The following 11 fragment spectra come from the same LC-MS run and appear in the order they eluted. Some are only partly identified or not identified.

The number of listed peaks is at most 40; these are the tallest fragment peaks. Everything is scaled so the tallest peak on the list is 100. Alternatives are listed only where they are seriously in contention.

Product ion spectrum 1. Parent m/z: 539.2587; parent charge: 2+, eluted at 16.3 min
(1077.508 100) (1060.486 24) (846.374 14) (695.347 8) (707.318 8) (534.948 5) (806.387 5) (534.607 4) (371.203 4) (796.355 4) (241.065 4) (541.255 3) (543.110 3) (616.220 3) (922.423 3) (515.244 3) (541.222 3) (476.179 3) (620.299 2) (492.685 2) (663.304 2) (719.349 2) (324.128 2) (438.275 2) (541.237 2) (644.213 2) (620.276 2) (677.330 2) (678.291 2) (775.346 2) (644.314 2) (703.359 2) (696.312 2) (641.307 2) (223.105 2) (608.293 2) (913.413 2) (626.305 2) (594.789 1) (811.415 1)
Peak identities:
mz,ion
620.28,y_5
371.20,b_3
644.31,b_5
846.37,b_7
626.31,b_5-H2O
1077.51,precursor
Peptide matches:
1. RVDSWSDGR - very likely, 90%
Explained intensity: 51% | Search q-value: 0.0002 | Protein: Penicillin-binding protein (CCNA_02190, A0A0H3CA22) | Protein positions: 676-684 | Precursor neutral mass: 1076.503 Da | Order not shown by the fragments: R1-D3, S6-D7, G8-R9

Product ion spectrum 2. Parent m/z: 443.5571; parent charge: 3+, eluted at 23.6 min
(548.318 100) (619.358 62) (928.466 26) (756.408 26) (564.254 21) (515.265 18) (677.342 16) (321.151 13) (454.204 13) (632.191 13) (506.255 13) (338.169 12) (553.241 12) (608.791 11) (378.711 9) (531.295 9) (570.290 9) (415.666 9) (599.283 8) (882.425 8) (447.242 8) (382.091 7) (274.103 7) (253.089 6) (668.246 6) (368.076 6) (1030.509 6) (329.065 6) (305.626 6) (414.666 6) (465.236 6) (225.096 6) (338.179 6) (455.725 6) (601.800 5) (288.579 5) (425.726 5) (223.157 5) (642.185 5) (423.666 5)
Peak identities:
mz,ion
338.18,y_2
548.32,y_4
619.36,y_5
756.41,y_6
378.71,y_6++
928.47,y_8
515.27,y_9++
321.15,y_2-NH3
531.30,y_4-NH3
455.73,y_8-H2O++
506.26,y_9-H2O++
599.28,y_11-H2O++
274.10,int. TGD
Peptide matches:
1. LDATGDHAPLYR - near certain, 99%
Explained intensity: 58% | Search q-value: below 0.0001 | Protein: GntR-family transcriptional regulator (CCNA_00454, A0A0H3C5X5) | Protein positions: 33-44 | Precursor neutral mass: 1327.649 Da | Order not shown by the fragments: L1-A3, G5-D6, P9-L10, Y11-R12

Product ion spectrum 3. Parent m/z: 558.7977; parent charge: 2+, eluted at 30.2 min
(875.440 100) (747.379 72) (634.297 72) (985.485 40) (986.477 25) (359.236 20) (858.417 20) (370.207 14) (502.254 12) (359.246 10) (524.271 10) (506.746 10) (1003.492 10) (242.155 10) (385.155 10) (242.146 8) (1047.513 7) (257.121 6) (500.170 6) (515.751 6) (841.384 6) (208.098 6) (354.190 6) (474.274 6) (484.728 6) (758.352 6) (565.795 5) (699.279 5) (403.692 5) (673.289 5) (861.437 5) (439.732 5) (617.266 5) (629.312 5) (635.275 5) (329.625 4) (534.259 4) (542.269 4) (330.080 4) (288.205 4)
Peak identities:
mz,ion
288.21,y_2
359.24,y_3
474.27,y_4
634.30,y_5
747.38,y_6
875.44,y_7
1003.49,y_8
502.25,y_8++
242.15,b_2
370.21,b_3
758.35,b_6
617.27,y_5-NH3
858.42,y_7-NH3
985.49,y_8-H2O
986.48,y_8-NH3
Peptide matches:
1. LQQLC(+57.02)DALR - near certain, 99%
Explained intensity: 73% | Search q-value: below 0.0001 | Protein: Nickel-responsive regulator NikR (CCNA_01902, A0A0H3C7P4) | Protein positions: 118-126 | Precursor neutral mass: 1115.581 Da | Order not shown by the fragments: L8-R9

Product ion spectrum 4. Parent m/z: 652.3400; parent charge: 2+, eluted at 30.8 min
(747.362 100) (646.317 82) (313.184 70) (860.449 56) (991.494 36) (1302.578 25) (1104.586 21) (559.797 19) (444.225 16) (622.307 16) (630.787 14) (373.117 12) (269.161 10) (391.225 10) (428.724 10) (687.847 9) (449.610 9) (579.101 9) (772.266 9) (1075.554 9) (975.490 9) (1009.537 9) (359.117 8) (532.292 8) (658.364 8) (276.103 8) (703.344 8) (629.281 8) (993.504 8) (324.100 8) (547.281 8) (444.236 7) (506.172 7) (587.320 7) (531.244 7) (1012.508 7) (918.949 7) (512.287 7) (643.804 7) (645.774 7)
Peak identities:
mz,ion
646.32,y_6
747.36,y_7
860.45,y_8
991.49,y_9
1104.59,y_10
313.18,b_3
444.23,b_4
658.36,b_6
531.24,y_5-H2O
629.28,y_6-NH3
Peptide matches:
1. AQLMITPTASDR - very likely, 90%
Explained intensity: 58% | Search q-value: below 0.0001 | Protein: Putative acyl-CoA synthetase CCNA_01223 (CCNA_01223, A0A0H3C605) | Protein positions: 3-14 | Precursor neutral mass: 1302.665 Da | Order not shown by the fragments: A1-Q2, P7-R12

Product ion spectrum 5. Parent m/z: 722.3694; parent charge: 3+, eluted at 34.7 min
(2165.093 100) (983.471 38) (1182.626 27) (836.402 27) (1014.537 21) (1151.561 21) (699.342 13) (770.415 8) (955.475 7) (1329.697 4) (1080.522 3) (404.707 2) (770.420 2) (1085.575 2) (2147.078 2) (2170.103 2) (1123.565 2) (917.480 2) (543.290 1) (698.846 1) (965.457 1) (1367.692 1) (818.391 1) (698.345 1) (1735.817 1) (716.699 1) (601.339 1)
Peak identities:
mz,ion
770.42,y_7
917.48,y_8
1014.54,y_9
1085.58,y_10
543.29,y_10++
1182.63,y_11
1329.70,y_12
699.34,b_7
836.40,b_8
983.47,b_9
1080.52,b_10
1151.56,b_11
698.35,b_13++
1735.82,b_16
818.39,b_8-H2O
965.46,b_9-H2O
955.48,a_9
1123.57,a_11
716.70,precursor-NH3+++
2165.09,precursor
698.85,b_13++ iso1
Peptide matches:
1. RPATSADHFPAPFPNEIAAR - very likely, 90%
Explained intensity: 96% | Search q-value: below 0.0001 | Protein: Cytochrome c1 (CCNA_00507, A0A0H3C704) | Protein positions: 116-135 | Precursor neutral mass: 2164.086 Da | Order not shown by the fragments: R1-D7, P14-E16, I17-R20

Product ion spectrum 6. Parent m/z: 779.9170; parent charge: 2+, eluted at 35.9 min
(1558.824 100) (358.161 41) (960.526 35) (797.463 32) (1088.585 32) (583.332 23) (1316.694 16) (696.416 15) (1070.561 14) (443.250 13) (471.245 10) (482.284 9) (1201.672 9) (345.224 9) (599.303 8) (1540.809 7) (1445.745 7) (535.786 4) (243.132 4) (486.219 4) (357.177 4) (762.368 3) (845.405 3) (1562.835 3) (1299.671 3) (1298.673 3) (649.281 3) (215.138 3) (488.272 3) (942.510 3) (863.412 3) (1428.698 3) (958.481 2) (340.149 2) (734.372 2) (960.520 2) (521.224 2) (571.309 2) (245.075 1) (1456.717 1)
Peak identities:
mz,ion
345.22,y_3
482.28,y_4
583.33,y_5
696.42,y_6
797.46,y_7
960.53,y_8
1088.59,y_9
1201.67,y_10
1316.69,y_11
1445.75,y_12
243.13,b_2
358.16,b_3
471.25,b_4
599.30,b_5
762.37,b_6
863.41,b_7
942.51,y_8-H2O
535.79,y_9-H2O++
1299.67,y_11-NH3
340.15,b_3-H2O
845.41,b_7-H2O
958.48,b_8-H2O
215.14,a_2
443.25,a_4
571.31,a_5
734.37,a_6
1558.82,precursor
245.08,int. ED
357.18,int. DIQ
486.22,int. EDIQ
Peptide matches:
1. LEDIQYTITHGIR - near certain, 99%
Explained intensity: 91% | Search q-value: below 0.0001 | Protein: Cbb3-type cytochrome c oxidase subunit (ccoP, A0A0H3C806) | Protein positions: 149-161 | Precursor neutral mass: 1557.819 Da | Order not shown by the fragments: G11-R13

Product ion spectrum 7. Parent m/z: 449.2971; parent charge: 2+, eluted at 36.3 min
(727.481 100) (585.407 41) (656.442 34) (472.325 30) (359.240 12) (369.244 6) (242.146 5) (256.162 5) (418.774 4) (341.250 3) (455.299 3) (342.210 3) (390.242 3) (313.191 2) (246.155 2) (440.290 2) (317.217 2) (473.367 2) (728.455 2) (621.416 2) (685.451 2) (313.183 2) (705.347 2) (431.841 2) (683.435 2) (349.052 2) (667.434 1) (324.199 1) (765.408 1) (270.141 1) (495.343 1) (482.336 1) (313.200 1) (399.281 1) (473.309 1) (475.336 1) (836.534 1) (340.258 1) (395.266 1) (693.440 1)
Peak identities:
mz,ion
246.16,y_2
359.24,y_3
472.33,y_4
585.41,y_5
656.44,y_6
727.48,y_7
242.15,b_3
313.18,b_4
342.21,y_3-NH3
455.30,y_4-NH3
440.29,precursor-H2O++
340.26,int. LLI
Peptide matches:
1. AVAALLIAR - near certain, 99%
Explained intensity: 81% | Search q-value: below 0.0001 | Protein: Beta-lactamase class C family protein (CCNA_00255, A0A0H3C4U3) | Protein positions: 72-80 | Precursor neutral mass: 896.580 Da | Order not shown by the fragments: A1-V2, A8-R9

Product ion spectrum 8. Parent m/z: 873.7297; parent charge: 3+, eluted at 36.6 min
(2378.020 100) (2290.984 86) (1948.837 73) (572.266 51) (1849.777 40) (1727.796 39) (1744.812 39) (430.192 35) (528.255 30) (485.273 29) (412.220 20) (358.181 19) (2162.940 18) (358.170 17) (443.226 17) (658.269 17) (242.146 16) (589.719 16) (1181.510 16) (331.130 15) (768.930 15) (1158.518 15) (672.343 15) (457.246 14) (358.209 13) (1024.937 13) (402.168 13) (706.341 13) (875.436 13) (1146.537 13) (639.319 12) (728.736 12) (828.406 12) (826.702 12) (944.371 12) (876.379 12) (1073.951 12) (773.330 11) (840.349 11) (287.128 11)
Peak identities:
mz,ion
944.37,y_8
589.72,y_10++
840.35,y_14++
1849.78,y_16
1948.84,y_17
2162.94,y_19
2290.98,y_21
2378.02,y_22
242.15,b_3
457.25,b_6
572.27,b_7
1158.52,b_23++
402.17,y_3-NH3
Peptide matches:
1. AAVSGADVVVADTWVSM(+15.99)GDTDHDER - very likely, 90%
Explained intensity: 49% | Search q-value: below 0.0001 | Protein: Ornithine carbamoyltransferase (argF, Q9A653) | Protein positions: 217-241 | Precursor neutral mass: 2618.167 Da | Order not shown by the fragments: A1-V3, G5-A6, V10-A11, D12-V15, S16-M17, G18-D23, E24-R25

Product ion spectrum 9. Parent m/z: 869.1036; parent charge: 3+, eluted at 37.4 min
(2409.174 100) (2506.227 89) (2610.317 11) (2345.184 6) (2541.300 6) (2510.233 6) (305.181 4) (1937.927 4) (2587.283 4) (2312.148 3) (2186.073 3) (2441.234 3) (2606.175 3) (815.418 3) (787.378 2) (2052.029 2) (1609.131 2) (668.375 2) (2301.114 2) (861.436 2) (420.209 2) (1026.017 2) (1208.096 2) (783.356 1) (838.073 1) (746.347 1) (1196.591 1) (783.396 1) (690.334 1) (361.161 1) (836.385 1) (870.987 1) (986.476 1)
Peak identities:
mz,ion
305.18,y_3
420.21,y_4
783.36,y_7
1937.93,y_18
1026.02,y_19++
2312.15,y_22
2409.17,y_23
2506.23,y_24
668.38,b_7
2186.07,b_21
2301.11,b_22
2345.18,y_23-CH4SO
1196.59,y_23-NH3++
Peptide matches:
1. VPPGGFIAM(+15.99)AQPLKDGQVTFDDGTK - very likely, 90%
Explained intensity: 80% | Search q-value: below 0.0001 | Protein: Cytochrome c1 (CCNA_00507, A0A0H3C704) | Protein positions: 201-225 | Precursor neutral mass: 2604.289 Da | Order not shown by the fragments: G4-F6, A8-V18, T19-D21, G23-K25

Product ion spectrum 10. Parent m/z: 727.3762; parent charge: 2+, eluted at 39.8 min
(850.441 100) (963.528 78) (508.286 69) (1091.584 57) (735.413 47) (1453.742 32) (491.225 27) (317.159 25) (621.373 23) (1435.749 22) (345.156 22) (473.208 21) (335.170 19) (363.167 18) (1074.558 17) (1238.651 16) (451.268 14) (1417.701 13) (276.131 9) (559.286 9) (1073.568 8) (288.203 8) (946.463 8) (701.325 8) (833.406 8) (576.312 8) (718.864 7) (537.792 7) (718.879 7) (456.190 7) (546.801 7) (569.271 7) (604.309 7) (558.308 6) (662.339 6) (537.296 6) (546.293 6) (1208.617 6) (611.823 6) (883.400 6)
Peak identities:
mz,ion
288.20,y_2
451.27,y_3
508.29,y_4
621.37,y_5
735.41,y_6
850.44,y_7
963.53,y_8
1091.58,y_9
546.29,y_9++
1238.65,y_10
363.17,b_4
491.23,b_5
604.31,b_6
946.46,b_9
833.41,y_7-NH3
1073.57,y_9-H2O
1074.56,y_9-NH3
537.30,y_9-H2O++
345.16,b_4-H2O
701.33,b_7-H2O
335.17,a_4
576.31,a_6
718.86,precursor-NH3++
1453.74,precursor
Peptide matches:
1. AGSFQLDNLGYLR - near certain, 99%
Explained intensity: 79% | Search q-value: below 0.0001 | Protein: Flagellar hook protein FlgE (flgE, P35806) | Protein positions: 112-124 | Precursor neutral mass: 1452.738 Da | Order not shown by the fragments: A1-S3, L12-R13

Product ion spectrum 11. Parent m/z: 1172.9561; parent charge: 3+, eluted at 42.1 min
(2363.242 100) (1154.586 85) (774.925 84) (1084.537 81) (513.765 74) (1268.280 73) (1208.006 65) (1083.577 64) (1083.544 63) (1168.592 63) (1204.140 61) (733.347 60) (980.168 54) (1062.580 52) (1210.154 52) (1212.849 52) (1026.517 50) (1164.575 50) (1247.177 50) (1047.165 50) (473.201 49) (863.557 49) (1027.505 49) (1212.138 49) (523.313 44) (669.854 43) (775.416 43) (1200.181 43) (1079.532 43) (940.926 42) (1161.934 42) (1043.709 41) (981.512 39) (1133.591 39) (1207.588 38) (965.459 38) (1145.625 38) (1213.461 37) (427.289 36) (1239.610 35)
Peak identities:
mz,ion
733.35,y_6
1026.52,y_9
513.77,y_9++
1083.54,y_10
1154.59,y_11
669.85,y_13++
774.93,y_15++
427.29,b_4
2363.24,b_23
Peptide matches:
1. LVTLADGTQQQVVVDQSGEPIALAGPPVSDIDQR - toss-up, 60%
Precursor neutral mass: 3515.846 Da

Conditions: The sample material stems from Caulobacter vibrioides NA1000. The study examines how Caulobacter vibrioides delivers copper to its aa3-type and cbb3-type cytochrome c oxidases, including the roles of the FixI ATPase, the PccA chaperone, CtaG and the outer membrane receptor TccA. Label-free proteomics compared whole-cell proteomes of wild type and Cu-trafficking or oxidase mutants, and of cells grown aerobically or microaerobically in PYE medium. Experimental condition: strain: NA1000; material: whole cells. The proteins had been digested by trypsin. Acquired on timsTOF Pro.